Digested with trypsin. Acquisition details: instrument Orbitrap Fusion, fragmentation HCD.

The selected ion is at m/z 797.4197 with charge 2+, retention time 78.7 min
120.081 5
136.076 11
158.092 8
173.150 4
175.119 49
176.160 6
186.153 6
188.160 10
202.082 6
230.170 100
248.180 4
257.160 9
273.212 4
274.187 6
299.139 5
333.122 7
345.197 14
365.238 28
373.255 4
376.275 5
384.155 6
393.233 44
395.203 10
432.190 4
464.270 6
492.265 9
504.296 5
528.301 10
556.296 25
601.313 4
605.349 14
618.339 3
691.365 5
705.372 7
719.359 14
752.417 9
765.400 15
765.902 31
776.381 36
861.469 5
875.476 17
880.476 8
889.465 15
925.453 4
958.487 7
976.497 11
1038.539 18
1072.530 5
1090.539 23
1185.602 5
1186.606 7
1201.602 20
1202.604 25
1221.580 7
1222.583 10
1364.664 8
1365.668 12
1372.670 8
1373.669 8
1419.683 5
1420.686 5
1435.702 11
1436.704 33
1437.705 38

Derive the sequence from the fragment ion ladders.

A neutral mass of 1592.825 Da follows from the precursor at m/z 797.4197 with charge 2+.

Beginning at water plus a proton (19.018), read the y ions from the C-terminus:
y1 175.119: +156.101 = R
y2 274.187: +99.068 = V
y3 373.255: +99.068 = V
y4 504.296: +131.041 = M
y5 618.339: +114.043 = N
y6 705.372: +87.033 = S
y8 875.476: +170.104 = a gap that may be A + V, or G + L/I (this step gives no order)
y9 1038.539: +163.063 = Y
y10 1201.602: +163.063 = Y
Last y ion to MH+: 392.23 = Y with the terminal +229.16

b ladder, starting at 1.007 for a proton, read from the N-terminus:
b1 393.233: +392.226 = Y with the terminal +229.16
b2 556.296: +163.063 = Y
b3 719.359: +163.063 = Y
b4 776.381: +57.022 = G
b5 889.465: +113.084 = L/I
b6 976.497: +87.032 = S
b7 1090.539: +114.042 = N
b8 1221.580: +131.041 = M
Between the last b ion and the whole peptide (MH+ - H2O): 354.24 = a gap of unknown composition

Peptide match (+229.16)-YYYGISNMVVR; calc. mass 1592.822 Da. The ladders do not distinguish L from I.

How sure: 99%
Explained peaks: 175.119 y1, 274.187 y2, 373.255 y3, 504.296 y4, 618.339 y5, 705.372 y6, 875.476 y8, 1038.539 y9, 1201.602 y10, 393.233 b1, 556.296 b2, 719.359 b3, 776.381 b4, 889.465 b5, 976.497 b6, 1090.539 b7, 1221.580 b8, 158.092 y1-NH3, 257.160 y2-NH3, 958.487 b6-H2O, 1072.530 b7-H2O, 365.238 a1, 528.301 a2, 691.365 a3, 861.469 a5, 202.082 internal-SN, 333.122 internal-SNM, 384.155 internal-YYG, 432.190 internal-SNMV, 136.076 Imm-Y, 230.170 whole tag, 1202.604 y10 iso1, 1222.583 b8 iso1